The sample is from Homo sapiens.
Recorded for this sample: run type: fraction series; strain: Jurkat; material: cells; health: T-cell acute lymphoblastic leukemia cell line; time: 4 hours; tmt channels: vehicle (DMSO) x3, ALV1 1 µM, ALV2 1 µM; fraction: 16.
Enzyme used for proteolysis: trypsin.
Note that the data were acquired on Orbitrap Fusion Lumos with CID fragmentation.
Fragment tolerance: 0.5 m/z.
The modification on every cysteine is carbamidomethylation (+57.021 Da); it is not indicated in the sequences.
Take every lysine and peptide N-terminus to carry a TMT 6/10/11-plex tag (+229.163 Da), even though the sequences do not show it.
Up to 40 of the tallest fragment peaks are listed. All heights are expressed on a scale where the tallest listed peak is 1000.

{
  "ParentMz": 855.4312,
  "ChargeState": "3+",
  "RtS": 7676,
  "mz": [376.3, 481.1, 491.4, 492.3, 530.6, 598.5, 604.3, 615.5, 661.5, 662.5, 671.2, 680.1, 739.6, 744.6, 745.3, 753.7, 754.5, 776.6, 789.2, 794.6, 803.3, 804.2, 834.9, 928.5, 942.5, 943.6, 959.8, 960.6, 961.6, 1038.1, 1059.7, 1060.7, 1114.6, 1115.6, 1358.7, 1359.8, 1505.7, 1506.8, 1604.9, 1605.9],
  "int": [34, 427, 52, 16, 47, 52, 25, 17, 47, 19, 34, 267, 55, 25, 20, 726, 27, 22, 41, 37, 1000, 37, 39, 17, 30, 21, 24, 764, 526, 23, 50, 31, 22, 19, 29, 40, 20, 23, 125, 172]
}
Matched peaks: 376.3 y1, 491.4 y2, 661.5 y4, 776.6 y5, 960.6 y7, 481.1 y7²⁺, 1059.7 y8, 530.6 y8²⁺, 598.5 b4, 928.5 b7, 1114.6 b9, 1358.7 b11, 680.1 b11²⁺, 1505.7 b12, 753.7 b12²⁺, 1604.9 b13, 803.3 b13²⁺, 942.5 y7-H2O, 744.6 b12-H2O²⁺, 492.3 y2 isotope, 662.5 y4 isotope, 961.6 y7 isotope, 1060.7 y8 isotope, 1115.6 b9 isotope, 1506.8 b12 isotope
Peptide matches: {"ASPITNDGEDEFVPSDGLDK": "confident, 99%"}
Modifications: only the fixed ones; Molecular formula: C105[13C]8H176N24[15N]2O41; Monoisotopic mass: 2563.2695 Da; Share of listed intensity explained: 88%; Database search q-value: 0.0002; Protein match: DNA topoisomerase 2-beta (TOP2B, Q02880); Position in protein: 1399-1418; Measured neutral mass: 2563.272 Da